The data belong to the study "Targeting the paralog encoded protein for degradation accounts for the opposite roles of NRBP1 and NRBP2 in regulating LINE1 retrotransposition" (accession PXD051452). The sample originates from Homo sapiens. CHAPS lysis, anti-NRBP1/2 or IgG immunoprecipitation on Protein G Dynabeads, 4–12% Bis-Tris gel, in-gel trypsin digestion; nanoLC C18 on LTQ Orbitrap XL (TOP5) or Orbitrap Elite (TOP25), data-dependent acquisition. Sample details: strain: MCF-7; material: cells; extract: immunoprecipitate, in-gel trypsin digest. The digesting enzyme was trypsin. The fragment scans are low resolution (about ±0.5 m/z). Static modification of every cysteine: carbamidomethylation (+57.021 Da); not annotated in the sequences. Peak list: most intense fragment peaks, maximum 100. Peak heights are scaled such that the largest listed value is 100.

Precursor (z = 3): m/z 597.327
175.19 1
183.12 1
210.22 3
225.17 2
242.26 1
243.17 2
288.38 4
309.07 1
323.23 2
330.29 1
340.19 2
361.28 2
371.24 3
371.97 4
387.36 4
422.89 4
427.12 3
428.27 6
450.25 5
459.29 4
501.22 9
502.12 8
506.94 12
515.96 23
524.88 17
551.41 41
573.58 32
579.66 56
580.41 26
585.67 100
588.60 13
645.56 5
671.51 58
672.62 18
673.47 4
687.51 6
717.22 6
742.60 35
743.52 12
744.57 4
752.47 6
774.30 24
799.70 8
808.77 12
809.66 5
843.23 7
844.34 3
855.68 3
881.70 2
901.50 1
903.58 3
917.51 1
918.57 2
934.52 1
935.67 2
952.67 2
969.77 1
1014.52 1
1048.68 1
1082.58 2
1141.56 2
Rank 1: AITEAANAARHVAPEIR
P(correct): 0.40
Close rivals: nothing close
Matched peaks:
y2 288.38
y5 585.67
y9(2+) 524.88
b7 671.51
b8 742.60
b8(2+) 371.97
b10 969.77
b14(2+) 687.51
b16(2+) 808.77
y9-H2O(2+) 515.96
y10-H2O(2+) 551.41
b10-NH3 952.67
b16-H2O(2+) 799.70
a4 387.36
b7 13C 672.62
b8 13C 743.52